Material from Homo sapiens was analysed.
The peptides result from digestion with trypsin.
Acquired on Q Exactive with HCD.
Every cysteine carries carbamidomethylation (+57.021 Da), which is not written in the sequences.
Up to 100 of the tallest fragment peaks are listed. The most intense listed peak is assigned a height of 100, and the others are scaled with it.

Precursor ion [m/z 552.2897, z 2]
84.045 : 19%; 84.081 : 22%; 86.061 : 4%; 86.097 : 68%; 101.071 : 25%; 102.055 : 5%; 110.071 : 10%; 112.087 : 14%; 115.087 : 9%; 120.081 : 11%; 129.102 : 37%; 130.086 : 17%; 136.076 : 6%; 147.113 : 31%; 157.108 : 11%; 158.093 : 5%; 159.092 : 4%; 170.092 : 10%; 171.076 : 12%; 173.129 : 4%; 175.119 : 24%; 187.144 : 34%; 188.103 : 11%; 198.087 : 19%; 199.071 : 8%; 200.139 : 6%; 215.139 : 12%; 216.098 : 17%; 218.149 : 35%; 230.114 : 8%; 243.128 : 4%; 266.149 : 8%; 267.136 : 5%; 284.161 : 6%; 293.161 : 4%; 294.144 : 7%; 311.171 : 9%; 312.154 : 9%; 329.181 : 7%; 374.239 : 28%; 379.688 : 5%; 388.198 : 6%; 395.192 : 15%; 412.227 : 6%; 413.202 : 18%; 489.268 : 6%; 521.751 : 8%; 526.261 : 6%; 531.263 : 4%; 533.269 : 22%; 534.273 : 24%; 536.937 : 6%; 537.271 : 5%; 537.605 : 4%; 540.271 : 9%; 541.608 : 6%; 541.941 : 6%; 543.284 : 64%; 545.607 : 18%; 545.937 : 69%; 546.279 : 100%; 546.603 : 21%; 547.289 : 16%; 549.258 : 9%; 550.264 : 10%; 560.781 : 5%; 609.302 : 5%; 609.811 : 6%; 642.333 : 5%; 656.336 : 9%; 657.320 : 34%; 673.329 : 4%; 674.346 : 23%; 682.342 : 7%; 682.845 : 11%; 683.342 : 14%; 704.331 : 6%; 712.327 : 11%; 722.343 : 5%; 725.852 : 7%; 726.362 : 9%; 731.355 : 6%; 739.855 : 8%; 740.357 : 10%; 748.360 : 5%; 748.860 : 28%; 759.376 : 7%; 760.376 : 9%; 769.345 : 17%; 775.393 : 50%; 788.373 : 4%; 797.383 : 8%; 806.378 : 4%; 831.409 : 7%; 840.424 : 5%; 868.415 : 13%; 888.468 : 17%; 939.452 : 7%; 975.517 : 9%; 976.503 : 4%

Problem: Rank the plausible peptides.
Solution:
* QSLTQGDGVAK (high, 99%)

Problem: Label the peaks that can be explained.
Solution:
mz,ion
147.113,y1
218.149,y2
374.239,y4
489.268,y5
674.346,y7
775.393,y8
388.198,y8^2+
888.468,y9
975.517,y10
216.098,b2
329.181,b3
129.102,y1-H2O
130.086,y1-NH3
200.139,y2-H2O
656.336,y7-H2O
657.320,y7-NH3
379.688,y8-NH3^2+
198.087,b2-H2O
199.071,b2-NH3
311.171,b3-H2O
312.154,b3-NH3
413.202,b4-NH3
540.271,b5-H2O
712.327,b7-H2O
769.345,b8-H2O
868.415,b9-H2O
939.452,b10-H2O
101.071,a1
188.103,a2
543.284,precursor-H2O^2+
187.144,int LT-CO
215.139,int LT
230.114,int TQ
84.045,imm Q-NH3
84.081,imm K-NH3
86.097,imm L/I

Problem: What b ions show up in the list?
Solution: b2 and b3.

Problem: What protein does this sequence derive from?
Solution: Complement C3 (C3, P01024), residues 398 to 408.

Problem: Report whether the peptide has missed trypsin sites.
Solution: Missed cleavages: none.